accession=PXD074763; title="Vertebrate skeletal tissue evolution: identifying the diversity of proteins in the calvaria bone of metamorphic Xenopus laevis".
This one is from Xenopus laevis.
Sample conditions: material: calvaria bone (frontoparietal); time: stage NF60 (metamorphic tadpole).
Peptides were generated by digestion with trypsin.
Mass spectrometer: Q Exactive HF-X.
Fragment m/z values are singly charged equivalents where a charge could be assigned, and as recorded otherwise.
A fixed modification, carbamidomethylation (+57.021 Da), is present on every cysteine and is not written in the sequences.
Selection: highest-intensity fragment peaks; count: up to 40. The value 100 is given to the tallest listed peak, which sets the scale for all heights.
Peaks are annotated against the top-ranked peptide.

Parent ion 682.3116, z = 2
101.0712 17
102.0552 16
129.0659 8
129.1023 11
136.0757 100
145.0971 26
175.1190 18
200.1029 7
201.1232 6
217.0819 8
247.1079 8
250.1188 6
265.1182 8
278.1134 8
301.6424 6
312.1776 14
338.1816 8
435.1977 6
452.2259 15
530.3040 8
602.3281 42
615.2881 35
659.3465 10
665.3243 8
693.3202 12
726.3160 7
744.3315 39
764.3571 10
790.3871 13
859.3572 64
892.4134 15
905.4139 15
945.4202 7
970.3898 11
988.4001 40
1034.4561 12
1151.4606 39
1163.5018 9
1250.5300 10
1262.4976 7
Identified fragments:
imm. E 102.0552
y1 175.1190
b2 201.1232
y5 530.3040
y6 659.3465
y7 790.3871
y8 905.4139
y9 1034.4561
y10 1163.5018
y11 1250.5300
Candidates:
  LSEEDMEANGIR | 90%
Modified residues: none
Elemental formula: C54H90N16O23S
Monoisotopic mass: 1362.6085 Da
Precursor mass error: +0.1 ppm
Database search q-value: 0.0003
Taxon: Xenopus laevis